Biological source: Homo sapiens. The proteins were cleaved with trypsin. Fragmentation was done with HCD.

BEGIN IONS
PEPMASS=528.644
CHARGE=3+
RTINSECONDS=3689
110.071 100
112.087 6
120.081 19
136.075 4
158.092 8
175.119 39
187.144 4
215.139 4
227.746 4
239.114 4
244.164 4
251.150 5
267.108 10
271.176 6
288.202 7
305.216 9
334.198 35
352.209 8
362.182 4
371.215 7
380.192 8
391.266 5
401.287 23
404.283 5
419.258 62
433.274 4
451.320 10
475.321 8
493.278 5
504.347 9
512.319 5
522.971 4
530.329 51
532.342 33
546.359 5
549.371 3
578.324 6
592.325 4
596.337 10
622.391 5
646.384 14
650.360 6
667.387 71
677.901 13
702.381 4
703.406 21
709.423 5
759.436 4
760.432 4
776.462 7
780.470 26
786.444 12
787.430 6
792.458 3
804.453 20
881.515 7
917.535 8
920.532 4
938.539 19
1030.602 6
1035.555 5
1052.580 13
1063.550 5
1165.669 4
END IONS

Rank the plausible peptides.
(+304.21)-NLNGTLHELLR (confidence 0.99)

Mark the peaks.
immonium H at 110.07 | immonium R-NH3 at 112.09 | y1-NH3 at 158.09 | y1 at 175.12 | int(TL-CO) at 187.14 | int(TL) at 215.14 | int(HE-CO) at 239.11 | int(LH) at 251.15 | int(HE) at 267.11 | y2-NH3 at 271.18 | y2 at 288.20 | tag ion at 305.22 | y5^2+ at 334.20 | int(LHE-H2O) at 362.18 | int(LHE) at 380.19 | a1 at 391.27 | y3 at 401.29 | b1 at 419.26 | int(LHEL) at 493.28 | a2 at 504.35 | y4-H2O at 512.32 | prec-NH3^3+ at 522.97 | y4 at 530.33 | b2 at 532.34 | b8^2+ at 592.33 | b3 at 646.38 | y5-NH3 at 650.36 | y5 at 667.39 | b4 at 703.41 | a5 at 776.46 | y6 at 780.47 | b5-H2O at 786.44 | b5-NH3 at 787.43 | prec^2+ at 792.46 | b5 at 804.45 | y7 at 881.52 | b6 at 917.54 | y8-H2O at 920.53 | y8 at 938.54 | y9-NH3 at 1035.56 | y9 at 1052.58 | y10 at 1165.67

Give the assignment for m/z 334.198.
m/z 334.198, ion y5^2+, the last 5 residues (HELLR), charge 2+.

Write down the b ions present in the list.
b1, b2, b3, b4, b5, b6 and b8.